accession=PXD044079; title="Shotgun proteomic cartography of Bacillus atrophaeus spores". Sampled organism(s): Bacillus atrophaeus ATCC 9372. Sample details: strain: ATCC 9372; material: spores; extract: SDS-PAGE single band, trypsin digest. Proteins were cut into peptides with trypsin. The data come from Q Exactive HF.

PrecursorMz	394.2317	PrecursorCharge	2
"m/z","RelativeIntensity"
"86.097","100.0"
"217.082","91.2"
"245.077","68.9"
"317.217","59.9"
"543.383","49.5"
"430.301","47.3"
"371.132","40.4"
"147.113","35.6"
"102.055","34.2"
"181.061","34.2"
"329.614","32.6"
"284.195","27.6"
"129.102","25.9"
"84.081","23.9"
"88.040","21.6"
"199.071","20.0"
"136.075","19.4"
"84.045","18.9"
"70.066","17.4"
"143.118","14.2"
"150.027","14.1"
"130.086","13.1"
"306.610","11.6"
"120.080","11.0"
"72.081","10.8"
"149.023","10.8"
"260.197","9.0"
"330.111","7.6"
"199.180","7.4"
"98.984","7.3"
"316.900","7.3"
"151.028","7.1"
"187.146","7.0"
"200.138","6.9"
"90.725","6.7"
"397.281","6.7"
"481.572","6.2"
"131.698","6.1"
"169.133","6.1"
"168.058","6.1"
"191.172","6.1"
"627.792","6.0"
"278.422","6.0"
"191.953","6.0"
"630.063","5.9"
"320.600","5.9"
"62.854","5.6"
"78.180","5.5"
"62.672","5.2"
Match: DELLGLK (almost certain, 99%)
Mass error: +0.2 ppm; Share of listed intensity explained: 63%; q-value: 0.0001; Measured neutral mass: 786.449 Da
Ions assigned: immonium L/I 86.097, a2 217.082, b2 245.077, y3 317.217, y5 543.383, y4 430.301, y1 147.113, immonium E 102.055, int. LLG 284.195, y1-H2O 129.102, immonium K-NH3 84.081, a1 88.040, immonium E-H2O 84.045, y1-NH3 130.086, y2 260.197, int. LLGL 397.281